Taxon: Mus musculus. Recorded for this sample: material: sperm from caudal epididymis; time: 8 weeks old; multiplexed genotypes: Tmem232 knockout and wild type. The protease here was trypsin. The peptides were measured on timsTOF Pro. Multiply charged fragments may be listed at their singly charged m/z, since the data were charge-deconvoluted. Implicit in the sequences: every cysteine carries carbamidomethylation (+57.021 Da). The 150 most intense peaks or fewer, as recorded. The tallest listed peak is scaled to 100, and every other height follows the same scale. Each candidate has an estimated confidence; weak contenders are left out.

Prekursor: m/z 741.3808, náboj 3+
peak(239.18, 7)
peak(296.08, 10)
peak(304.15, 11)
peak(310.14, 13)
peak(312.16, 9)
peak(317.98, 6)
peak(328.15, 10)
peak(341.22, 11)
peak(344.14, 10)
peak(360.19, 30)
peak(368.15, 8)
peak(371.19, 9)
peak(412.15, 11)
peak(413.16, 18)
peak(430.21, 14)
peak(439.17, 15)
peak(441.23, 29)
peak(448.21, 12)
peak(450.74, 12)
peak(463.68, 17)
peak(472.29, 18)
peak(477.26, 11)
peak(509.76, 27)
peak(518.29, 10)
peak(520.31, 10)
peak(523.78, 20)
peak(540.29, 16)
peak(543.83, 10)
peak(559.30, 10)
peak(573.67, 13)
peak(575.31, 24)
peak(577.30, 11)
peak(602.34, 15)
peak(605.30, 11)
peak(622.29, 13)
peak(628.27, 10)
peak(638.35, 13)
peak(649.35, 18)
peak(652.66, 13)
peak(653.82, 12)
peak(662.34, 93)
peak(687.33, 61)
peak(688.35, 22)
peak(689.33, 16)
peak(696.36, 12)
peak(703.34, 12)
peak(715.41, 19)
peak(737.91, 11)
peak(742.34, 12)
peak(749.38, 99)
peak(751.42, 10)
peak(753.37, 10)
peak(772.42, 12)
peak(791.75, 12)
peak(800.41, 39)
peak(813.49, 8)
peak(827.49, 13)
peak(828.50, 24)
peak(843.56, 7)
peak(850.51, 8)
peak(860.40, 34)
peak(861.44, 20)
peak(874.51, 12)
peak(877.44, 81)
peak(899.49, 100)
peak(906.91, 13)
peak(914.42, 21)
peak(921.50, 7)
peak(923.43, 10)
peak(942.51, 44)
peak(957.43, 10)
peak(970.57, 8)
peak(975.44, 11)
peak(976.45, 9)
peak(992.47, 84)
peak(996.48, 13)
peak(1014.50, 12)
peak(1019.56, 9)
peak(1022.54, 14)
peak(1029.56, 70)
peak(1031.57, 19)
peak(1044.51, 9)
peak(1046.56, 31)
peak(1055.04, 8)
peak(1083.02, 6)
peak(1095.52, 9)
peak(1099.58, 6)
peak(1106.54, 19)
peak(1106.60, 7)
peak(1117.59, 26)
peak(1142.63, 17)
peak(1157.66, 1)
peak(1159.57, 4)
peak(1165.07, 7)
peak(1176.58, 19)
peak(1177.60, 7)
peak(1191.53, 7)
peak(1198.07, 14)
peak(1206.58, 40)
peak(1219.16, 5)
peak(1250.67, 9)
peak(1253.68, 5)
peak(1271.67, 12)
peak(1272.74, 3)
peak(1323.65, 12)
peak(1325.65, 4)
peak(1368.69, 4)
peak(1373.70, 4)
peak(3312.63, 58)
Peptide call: PVYPTELVFALDQSSGITER (99%)
Modifications: none; Chemical formula: C100H156N24O33; Error: -2.7 ppm; Intensity explained: 43%; Cleavages seen: 13 of 19; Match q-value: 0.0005; Protein: Collagen alpha-5(VI) chain (Col6a5, A6H584); Protein's organism: Mus musculus; Termini: one end was not made by the enzyme; Order not shown by the fragments: P1-Y3, P4-E6, I17-T18, E19-R20
Assignments: 304.15 [y2] | 328.15 [PTE internal] | 360.19 [b3] | 430.21 [y8-H2O²⁺] | 441.23 [PTEL internal] | 518.29 [y4] | 575.31 [y5] | 653.82 [y12-NH3²⁺] | 662.34 [y6] | 687.33 [b6] | 703.34 [y13-NH3²⁺] | 749.38 [y7] | 772.42 [a7] | 800.41 [b7] | 860.40 [y8-NH3] | 877.44 [y8] | 899.49 [b8] | 975.44 [y9-NH3] | 992.47 [y9] | 1046.56 [b9] | 1099.58 [b10-H2O] | 1117.59 [b10] | 1159.57 [y11-NH3] | 1176.58 [y11] | 1323.65 [y12]